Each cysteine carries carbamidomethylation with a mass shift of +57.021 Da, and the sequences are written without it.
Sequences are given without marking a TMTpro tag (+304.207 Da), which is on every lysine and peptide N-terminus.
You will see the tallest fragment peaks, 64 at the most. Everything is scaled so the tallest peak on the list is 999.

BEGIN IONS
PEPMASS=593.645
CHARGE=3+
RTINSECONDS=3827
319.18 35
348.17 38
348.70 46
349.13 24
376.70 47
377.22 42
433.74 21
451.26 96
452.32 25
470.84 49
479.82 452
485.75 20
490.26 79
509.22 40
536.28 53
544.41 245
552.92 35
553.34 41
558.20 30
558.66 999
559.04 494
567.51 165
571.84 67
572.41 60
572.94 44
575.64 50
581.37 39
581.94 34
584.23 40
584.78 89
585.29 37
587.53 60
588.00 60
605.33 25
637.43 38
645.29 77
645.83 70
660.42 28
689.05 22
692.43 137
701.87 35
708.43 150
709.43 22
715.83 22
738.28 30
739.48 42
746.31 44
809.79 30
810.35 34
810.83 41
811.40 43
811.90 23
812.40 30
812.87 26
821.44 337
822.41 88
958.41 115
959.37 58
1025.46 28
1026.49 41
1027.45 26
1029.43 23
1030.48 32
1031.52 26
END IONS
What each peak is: 490.26 (y4), 605.33 (y5 +D), 692.43 (y6 +S), 958.41 (y8 +HE), 571.84 (y10++ +AI), 509.22 (b2 +GF), 637.43 (b3 +Q), 708.43 (b4 +A), 544.41 (b7++ +IHE), 645.29 (b9++ +SD), 746.31 (b11++ +MA), 479.82 (y8++ or b6++), 821.44 (b5 or y7), 959.37 (y8 iso1)
Rank 1: GFQAIHESDMALR - 0.99
Chemical formula: C71[13C]7H124N20[15N]2O23S | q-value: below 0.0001 | Neutral mass: 1777.913 Da | Order not shown by the fragments: G1-F2, H6-E7, M10-A11, L12-R13

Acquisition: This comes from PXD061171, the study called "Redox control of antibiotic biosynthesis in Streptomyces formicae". The sample under study is from Streptomyces formicae. Proteins were cut into peptides with trypsin. How were the spectra acquired? On Orbitrap Eclipse, using CID. Fragments were measured at unit resolution, so match them within 0.5 m/z.